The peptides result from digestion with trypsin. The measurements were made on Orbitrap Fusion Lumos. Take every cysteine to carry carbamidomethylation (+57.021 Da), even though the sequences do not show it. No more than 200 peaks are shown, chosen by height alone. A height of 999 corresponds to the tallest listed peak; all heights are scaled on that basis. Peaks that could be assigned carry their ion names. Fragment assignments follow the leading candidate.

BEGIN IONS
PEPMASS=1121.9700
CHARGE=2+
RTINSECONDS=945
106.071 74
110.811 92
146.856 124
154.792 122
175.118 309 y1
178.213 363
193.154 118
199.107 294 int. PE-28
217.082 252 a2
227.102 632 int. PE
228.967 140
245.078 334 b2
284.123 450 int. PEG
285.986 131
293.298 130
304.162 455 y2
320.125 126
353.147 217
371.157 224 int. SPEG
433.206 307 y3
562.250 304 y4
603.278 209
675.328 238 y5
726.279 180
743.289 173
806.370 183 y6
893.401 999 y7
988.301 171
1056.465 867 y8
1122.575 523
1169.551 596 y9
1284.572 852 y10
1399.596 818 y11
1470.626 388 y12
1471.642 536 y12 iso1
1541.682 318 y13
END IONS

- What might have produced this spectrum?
  DESPEGSAADDLYSMLEEER 99%

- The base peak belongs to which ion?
  m/z 893.401 is labelled y7, which refers to the last 7 residues (SMLEEER), charge 1+.